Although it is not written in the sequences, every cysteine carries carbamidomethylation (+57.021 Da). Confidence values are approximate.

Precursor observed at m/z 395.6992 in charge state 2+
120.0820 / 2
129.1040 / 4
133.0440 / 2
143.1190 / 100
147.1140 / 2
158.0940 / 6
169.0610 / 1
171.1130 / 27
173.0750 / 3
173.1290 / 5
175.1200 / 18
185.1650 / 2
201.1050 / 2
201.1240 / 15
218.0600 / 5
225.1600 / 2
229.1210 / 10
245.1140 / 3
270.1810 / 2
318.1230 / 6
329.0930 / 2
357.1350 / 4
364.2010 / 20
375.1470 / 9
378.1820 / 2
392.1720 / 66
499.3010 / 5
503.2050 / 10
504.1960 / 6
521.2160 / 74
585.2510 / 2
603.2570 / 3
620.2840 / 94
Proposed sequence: GIVEGCR
Confidence in the match: 0.90
Error: +4.5 ppm
Explained intensity: 87%
Backbone bonds with an ion: 4 of 6
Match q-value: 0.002
Precursor neutral mass: 789.384 Da
Stretches of unproven order: G1-I2, G5-C6
Marked peaks: 133.0440 = imm(C(cam)) | 143.1190 = a(2) | 158.0940 = y(1)-17 | 171.1130 = b(2) | 175.1200 = y(1) | 201.1240 = internal VE-28 | 218.0600 = internal GC | 229.1210 = internal VE | 270.1810 = b(3) | 318.1230 = y(2)-17 | 375.1470 = y(3)-17 | 392.1720 = y(3) | 503.2050 = y(4)-18 | 521.2160 = y(4) | 603.2570 = y(5)-17 | 620.2840 = y(5)

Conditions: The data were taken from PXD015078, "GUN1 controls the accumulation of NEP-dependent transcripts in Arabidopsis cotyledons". The sample material stems from Arabidopsis thaliana. Conditions of this sample: strain: Col-0; genotype: wild type; material: seedlings (cotyledons); treatment: none (no lincomycin); time: 6 days after sowing; extract: soluble protein fraction. Digestion enzyme: trypsin. Source instrument: Q Exactive.